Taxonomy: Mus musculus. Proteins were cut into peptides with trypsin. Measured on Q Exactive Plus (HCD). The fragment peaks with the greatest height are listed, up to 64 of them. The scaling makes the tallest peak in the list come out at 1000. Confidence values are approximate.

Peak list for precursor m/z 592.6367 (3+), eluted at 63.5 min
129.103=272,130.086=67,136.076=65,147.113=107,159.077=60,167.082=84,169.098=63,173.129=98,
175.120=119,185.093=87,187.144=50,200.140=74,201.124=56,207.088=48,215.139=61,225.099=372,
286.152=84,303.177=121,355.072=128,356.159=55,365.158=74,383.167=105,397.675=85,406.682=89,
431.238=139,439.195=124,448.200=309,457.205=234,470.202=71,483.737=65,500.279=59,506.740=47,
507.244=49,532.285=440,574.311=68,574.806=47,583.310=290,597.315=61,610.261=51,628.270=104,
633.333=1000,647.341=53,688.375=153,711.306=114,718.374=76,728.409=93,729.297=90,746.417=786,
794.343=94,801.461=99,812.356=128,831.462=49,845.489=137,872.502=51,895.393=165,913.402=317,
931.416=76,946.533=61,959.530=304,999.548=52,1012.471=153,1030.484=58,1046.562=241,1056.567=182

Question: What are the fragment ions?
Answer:
m/z 175.120: y1 +R
m/z 303.177: y2 +Q
m/z 431.238: y3 +Q
m/z 532.285: y4 +T
m/z 633.333: y5 +T
m/z 746.417: y6 +L
m/z 845.489: y7 +V
m/z 946.533: y8 +T
m/z 159.077: b2 +SA
m/z 383.167: b4 +SH
m/z 470.202: b5 +S
m/z 628.270: b7 +SA
m/z 365.158: b8 2+ +T
m/z 931.416: b10 +TT
m/z 1030.484: b11 +V
m/z 286.152: y2-NH3
m/z 728.409: y6-H2O
m/z 610.261: b7-H2O
m/z 711.306: b8-H2O
m/z 356.159: b8-H2O 2+
m/z 812.356: b9-H2O
m/z 406.682: b9-H2O 2+
m/z 913.402: b10-H2O
m/z 457.205: b10-H2O 2+
m/z 1012.471: b11-H2O
m/z 506.740: b11-H2O 2+
m/z 173.129: int(TV-CO)
m/z 187.144: int(LT-CO)
m/z 201.124: int(TV)
m/z 207.088: int(SH-H2O)
m/z 215.139: int(LT)
m/z 225.099: int(SH)
m/z 507.244: b11-H2O 2+ isotope

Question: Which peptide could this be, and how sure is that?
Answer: SASHSSATTTVLTTQQR
Confidence: 99%
Apparently also in the isolation window: KGPALAIQSGDK [z=2] - y1 147.113, y6 647.341, y7 718.374, y8 831.462, y10 999.548, y11 1056.567